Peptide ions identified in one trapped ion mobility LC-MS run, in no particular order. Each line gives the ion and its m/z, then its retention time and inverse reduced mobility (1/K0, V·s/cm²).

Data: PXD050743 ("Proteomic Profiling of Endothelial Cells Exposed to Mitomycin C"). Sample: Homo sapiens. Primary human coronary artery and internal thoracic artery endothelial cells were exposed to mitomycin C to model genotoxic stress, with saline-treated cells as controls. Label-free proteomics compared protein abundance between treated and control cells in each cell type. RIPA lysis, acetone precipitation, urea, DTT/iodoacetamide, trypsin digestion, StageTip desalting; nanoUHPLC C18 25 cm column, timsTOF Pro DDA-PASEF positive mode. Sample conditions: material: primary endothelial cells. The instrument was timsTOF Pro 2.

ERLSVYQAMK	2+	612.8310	16.4	0.934
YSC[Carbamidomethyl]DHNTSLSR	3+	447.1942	7.2	0.739
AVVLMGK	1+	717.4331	11.4	1.077
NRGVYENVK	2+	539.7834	7.3	0.893
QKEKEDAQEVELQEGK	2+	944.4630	8.6	1.117
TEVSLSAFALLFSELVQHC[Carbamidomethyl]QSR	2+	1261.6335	63.6	1.481
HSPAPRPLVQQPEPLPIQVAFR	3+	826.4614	44.5	0.986
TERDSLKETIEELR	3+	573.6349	25.5	0.860
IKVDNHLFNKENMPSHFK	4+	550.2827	21.6	0.836
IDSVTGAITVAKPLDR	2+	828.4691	30.3	1.146
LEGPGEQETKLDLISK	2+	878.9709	26.6	1.100
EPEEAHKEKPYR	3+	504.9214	5.6	0.821
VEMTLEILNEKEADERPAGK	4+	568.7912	31.9	0.876
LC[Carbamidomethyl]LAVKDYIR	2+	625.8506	31.4	0.995
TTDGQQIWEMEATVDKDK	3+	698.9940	31.8	0.942
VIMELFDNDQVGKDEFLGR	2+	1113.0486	50.9	1.253
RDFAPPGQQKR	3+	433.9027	7.4	0.784
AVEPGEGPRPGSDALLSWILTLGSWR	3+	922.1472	63.8	1.032
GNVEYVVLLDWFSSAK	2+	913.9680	62.3	1.196
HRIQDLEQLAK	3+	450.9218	18.6	0.788
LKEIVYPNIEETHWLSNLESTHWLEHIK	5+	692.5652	54.2	0.922
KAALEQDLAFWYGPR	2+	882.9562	45.7	1.109
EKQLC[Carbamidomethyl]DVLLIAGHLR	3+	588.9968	43.4	0.871
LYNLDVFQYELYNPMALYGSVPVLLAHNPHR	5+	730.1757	62.1	0.985
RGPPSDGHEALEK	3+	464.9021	7.0	0.815
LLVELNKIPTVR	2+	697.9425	39.4	1.028
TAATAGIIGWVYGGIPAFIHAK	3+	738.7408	61.3	1.034
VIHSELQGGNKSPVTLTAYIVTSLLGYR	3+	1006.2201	62.7	1.250
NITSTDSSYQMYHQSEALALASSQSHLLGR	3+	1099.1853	42.0	1.291
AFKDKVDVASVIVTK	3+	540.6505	26.6	0.790
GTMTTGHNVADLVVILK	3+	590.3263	45.6	0.875
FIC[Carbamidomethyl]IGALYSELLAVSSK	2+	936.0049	62.8	1.269
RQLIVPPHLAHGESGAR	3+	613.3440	15.0	0.959
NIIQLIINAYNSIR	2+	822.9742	64.1	1.121
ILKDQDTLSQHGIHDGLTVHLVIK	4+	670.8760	32.3	0.933
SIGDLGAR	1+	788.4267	25.9	1.125
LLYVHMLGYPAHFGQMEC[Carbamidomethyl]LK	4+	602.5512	48.0	0.945
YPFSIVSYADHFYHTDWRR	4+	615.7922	49.5	0.867
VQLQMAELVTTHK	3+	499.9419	31.9	0.799
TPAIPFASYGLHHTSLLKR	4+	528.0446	34.5	0.831
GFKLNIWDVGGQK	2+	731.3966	42.4	1.022
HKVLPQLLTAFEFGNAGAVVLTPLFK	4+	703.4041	62.0	1.048
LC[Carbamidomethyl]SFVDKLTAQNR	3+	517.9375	26.8	0.835
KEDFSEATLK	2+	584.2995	12.8	0.889
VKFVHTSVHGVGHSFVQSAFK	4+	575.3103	21.8	0.915
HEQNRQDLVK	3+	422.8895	6.2	0.737
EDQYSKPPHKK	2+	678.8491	2.6	0.955
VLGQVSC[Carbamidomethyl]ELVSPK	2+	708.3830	28.0	1.040
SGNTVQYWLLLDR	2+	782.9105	52.5	1.052